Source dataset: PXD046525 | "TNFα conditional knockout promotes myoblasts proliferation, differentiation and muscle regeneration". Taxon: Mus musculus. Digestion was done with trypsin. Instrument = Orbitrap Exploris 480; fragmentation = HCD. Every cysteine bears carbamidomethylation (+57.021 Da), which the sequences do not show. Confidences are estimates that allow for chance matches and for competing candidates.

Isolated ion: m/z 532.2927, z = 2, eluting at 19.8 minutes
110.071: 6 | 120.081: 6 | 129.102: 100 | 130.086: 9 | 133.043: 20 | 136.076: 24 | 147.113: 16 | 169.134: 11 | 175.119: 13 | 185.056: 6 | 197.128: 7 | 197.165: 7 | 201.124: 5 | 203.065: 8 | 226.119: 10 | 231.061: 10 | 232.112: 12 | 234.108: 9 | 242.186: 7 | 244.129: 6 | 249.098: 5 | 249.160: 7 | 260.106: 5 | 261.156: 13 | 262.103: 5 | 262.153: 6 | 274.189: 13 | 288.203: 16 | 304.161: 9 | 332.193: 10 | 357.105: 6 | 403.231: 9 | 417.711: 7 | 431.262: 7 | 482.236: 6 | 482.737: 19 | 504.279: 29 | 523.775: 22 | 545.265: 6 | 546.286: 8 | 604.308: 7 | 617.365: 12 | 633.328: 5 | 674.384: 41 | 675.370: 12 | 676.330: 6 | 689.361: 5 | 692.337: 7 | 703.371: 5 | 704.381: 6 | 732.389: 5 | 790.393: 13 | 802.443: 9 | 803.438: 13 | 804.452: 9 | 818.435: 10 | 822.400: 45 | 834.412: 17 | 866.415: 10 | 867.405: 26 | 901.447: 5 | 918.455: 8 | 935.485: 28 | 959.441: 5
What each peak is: [(129.102, "y1-H2O"), (822.400, "y7"), (935.485, "y8"), (523.775, "precursor-NH3++"), (147.113, "y1"), (261.156, "y2"), (803.438, "b7"), (332.193, "y3"), (130.086, "y1-NH3"), (918.455, "y8-NH3"), (546.286, "y5"), (431.262, "y4"), (242.186, "b2"), (244.129, "y2-NH3"), (120.081, "F immonium"), (633.328, "b5"), (732.389, "b6")]
What it could be:
  KLFEDVANK (0.99)
Modified residues: none; Chemical formula: C48H78N12O15; Calculated mass: 1062.5710 Da; Bonds covered: 7 of 8; Protein match: Ubiquitin carboxyl-terminal hydrolase 47 (Usp47, Q8BY87); Position in protein: 72-80; Species: Mus musculus; Precursor neutral mass: 1062.571 Da